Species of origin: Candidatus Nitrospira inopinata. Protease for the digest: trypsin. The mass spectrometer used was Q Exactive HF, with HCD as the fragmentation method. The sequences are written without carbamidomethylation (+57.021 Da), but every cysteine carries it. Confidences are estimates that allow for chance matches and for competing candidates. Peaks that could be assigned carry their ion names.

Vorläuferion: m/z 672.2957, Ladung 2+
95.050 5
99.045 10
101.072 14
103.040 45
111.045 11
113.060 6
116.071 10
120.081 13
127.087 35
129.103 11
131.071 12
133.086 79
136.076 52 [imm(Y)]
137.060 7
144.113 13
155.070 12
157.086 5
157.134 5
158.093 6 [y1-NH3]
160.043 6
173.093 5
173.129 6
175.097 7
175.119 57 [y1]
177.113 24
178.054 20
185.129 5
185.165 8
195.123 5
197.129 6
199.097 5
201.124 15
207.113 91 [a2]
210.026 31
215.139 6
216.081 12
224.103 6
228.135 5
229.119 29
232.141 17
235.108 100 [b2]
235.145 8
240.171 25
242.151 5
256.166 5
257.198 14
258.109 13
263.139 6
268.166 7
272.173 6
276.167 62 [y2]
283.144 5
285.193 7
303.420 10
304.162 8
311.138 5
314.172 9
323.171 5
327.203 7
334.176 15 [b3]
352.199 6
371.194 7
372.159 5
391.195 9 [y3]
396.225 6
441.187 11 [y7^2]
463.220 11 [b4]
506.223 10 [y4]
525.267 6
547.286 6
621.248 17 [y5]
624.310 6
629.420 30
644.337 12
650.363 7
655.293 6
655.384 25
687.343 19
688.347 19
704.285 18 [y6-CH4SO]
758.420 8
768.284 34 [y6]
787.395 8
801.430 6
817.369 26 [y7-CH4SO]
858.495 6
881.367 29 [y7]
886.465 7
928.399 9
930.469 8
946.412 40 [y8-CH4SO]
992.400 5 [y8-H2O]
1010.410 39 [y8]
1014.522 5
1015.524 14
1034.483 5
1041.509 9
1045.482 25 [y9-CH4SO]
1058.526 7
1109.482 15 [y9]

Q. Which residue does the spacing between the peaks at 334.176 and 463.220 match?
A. The spacing of 129.044 matches glutamate (E), whose residue mass is 129.043.

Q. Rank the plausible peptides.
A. AYVEIM(ox)DDDTR
Match probability: 99%

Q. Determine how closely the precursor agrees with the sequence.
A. The error is +4.3 ppm, given a calculated m/z of 672.2928.

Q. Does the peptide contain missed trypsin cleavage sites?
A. Missed sites: 0.

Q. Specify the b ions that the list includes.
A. b2, b3 and b4.

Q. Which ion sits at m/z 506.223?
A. It is y4 at m/z 506.223: the last 4 residues (DDTR), charge 1+.